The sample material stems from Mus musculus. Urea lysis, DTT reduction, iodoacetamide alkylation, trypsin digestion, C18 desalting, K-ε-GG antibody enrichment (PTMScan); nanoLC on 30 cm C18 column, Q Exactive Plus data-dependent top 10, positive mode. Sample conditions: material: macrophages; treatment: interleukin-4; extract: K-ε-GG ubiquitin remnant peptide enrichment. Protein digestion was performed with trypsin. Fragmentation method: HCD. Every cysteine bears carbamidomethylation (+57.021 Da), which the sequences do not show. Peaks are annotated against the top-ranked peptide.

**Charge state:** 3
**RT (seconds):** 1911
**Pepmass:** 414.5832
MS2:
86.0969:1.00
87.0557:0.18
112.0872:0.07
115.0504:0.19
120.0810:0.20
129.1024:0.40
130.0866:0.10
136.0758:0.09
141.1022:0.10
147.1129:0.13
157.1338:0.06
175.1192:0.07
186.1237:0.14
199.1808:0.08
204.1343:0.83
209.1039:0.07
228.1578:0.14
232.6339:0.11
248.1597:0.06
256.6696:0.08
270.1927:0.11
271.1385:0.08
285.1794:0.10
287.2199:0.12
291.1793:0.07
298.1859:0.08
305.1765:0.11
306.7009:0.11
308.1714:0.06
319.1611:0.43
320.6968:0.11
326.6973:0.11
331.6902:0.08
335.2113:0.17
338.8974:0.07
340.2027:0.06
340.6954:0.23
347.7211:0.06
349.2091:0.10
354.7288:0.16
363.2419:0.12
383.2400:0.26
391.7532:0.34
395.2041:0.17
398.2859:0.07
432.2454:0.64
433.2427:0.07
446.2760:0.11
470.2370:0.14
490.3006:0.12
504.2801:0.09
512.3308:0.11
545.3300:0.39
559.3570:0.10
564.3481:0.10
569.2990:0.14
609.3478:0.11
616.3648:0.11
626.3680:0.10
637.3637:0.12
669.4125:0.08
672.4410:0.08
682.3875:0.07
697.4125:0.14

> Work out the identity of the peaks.
y1+ +K 147.1129 | y2+ +G 204.1343 | y3+ +D 319.1611 | y4+ +L 432.2454 | y5+ +L 545.3300 | y6+ +A 616.3648 | b2+ +RL 270.1927 | b3+ +K[+114.0429] 512.3308 | b3++ 256.6696 | b4+ +N 626.3680 | b5+ +A 697.4125 | b5++ 349.2091 | y1-H2O+ 129.1024 | y1-NH3+ 130.0866 | y2-H2O+ 186.1237 | b4-NH3+ 609.3478 | b4-NH3++ 305.1765 | b5-H2O++ 340.2027 | b5-NH3++ 340.6954 | a5+ 669.4125 | imm(L/I) 86.0969 | imm(N) 87.0557 | imm(R-NH3) 112.0872

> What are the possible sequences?
#1 RLK[+114.0429]NALLDGK, probability 0.99

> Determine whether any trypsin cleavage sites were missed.
The enzyme failed to cut after R1, giving a count of 1.

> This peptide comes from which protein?
Toll-like receptor 4 (Tlr4, Q9QUK6), residues 808 to 817.

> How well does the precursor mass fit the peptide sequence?
Referenced to the computed m/z of 414.5823, the error is +2.1 ppm.

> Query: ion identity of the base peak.
Ion: imm(L/I). m/z: 86.0969. Corresponds to the immonium ion of leucine or isoleucine.